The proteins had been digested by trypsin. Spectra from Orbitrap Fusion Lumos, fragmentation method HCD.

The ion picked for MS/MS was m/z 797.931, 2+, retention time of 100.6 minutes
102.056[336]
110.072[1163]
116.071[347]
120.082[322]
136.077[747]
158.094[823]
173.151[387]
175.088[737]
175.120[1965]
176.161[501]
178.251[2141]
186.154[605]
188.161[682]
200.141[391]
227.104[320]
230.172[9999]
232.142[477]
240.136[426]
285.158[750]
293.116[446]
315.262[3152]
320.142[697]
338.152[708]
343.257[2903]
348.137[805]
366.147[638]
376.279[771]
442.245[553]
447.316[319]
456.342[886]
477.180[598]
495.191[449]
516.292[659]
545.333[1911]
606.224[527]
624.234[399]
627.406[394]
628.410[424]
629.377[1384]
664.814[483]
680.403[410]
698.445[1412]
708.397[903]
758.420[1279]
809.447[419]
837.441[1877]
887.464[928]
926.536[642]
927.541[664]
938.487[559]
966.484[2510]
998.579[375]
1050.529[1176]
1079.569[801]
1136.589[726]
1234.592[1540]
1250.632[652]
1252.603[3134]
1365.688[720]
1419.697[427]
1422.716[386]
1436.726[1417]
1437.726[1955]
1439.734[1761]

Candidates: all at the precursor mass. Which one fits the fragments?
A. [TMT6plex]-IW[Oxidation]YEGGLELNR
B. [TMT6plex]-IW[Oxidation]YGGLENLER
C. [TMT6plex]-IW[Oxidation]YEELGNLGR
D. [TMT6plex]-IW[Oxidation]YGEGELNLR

C - [TMT6plex]-IW[Oxidation]YEELGNLGR. Count the b and y ions that match: 9 for A, 7 for B, 16 for C and 7 for D.

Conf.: probable, 90%
Ion assignments:
102.06: imm E
136.08: imm Y
158.09: y1-NH3
175.12: y1
230.17: intact tag
232.14: y2
285.16: int(LGN)
293.12: int(YE)
315.26: a1
338.15: int(W[Oxidation]Y-CO)
343.26: b1
366.15: int(W[Oxidation]Y)
442.25: y4-NH3
477.18: int(W[Oxidation]YE-H2O)
495.19: int(W[Oxidation]YE)
516.29: y5
545.33: b2
624.23: int(W[Oxidation]YEE)
629.38: y6
680.40: a3
708.40: b3
758.42: y7
809.45: a4
837.44: b4
887.46: y8
938.49: a5
966.48: b5
1050.53: y9
1079.57: b6
1136.59: b7
1234.59: y10-H2O
1250.63: b8
1252.60: y10